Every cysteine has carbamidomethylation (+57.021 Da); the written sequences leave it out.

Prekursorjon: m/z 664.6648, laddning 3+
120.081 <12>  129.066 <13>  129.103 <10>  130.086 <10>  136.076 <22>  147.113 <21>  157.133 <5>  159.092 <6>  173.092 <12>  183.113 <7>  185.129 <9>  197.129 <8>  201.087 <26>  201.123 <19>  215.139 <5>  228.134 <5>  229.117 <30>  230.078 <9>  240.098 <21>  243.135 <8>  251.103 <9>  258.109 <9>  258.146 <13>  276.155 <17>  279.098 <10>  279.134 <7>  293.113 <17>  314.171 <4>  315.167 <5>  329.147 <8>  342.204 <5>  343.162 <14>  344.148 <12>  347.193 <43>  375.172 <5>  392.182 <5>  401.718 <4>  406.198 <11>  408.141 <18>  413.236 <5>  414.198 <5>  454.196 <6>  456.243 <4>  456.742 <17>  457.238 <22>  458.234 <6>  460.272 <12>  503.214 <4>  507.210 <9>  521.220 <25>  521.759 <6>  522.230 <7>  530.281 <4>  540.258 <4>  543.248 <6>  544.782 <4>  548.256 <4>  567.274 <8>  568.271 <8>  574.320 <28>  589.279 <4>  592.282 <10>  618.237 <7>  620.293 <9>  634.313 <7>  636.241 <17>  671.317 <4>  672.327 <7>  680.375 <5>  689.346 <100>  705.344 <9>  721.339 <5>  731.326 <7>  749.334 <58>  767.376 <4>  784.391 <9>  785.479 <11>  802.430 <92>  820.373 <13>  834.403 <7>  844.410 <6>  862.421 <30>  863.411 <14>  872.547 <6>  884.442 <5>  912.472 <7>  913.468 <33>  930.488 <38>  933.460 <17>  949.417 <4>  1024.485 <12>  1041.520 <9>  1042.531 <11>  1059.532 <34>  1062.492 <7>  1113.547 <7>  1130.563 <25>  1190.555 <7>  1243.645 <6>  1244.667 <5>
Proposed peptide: LDLDYELAEQLDNIAEK (near certain, 99%)
Modifications: none | Formula: C87H138N20O33 | Precursor error: -0.5 ppm | Bond coverage: 14 of 16 | Termini: one end was not made by the enzyme | Order not fixed by the main ion series: L1-D2, D4-Y5
Fragment annotation:
* 129.103 = y1-H2O
* 130.086 = y1-NH3
* 136.076 = imm(Y)
* 147.113 = y1
* 157.133 = internal LA-CO
* 173.092 = internal AE-CO
* 185.129 = internal LA
* 201.087 = internal AE
* 201.123 = a2
* 215.139 = internal EL-CO
* 228.134 = internal NI
* 229.117 = b2
* 230.078 = internal DN
* 240.098 = internal EQ-H2O
* 243.135 = internal EL
* 251.103 = internal DY-CO
* 258.109 = internal EQ
* 258.146 = y2-H2O
* 276.155 = y2
* 279.098 = internal DY
* 293.113 = internal YE
* 314.171 = internal ELA
* 329.147 = internal AEQ
* 342.204 = b3
* 343.162 = internal LDN
* 344.148 = internal DLD
* 347.193 = y3
* 392.182 = internal LDY
* 401.718 = y7++
* 406.198 = internal YEL
* 408.141 = internal DYE
* 414.198 = internal DNIA
* 456.243 = internal LDNI
* 456.742 = y8-H2O++
* 460.272 = y4
* 507.210 = internal DLDY
* 521.220 = internal LDYE
* 521.759 = y9-NH3++
* 574.320 = y5
* 620.293 = b5
* 672.327 = y6-NH3
* 689.346 = y6
* 721.339 = a6
* 731.326 = b6-H2O
* 749.334 = b6
* 802.430 = y7
* 844.410 = b7-H2O
* 862.421 = b7
* 912.472 = y8-H2O
* 913.468 = y8-NH3
* 930.488 = y8
* 933.460 = b8
* 1041.520 = y9-H2O
* 1042.531 = y9-H2O isotope
* 1059.532 = y9
* 1062.492 = b9
* 1113.547 = y10-NH3
* 1130.563 = y10
* 1190.555 = b10
* 1243.645 = y11

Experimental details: Species of origin: Rattus norvegicus. Conditions of this sample: material: decellularized polycaprolactone fiber reinforced biotube. Cleaved with trypsin. MS/MS on Orbitrap Fusion, fragmentation by HCD.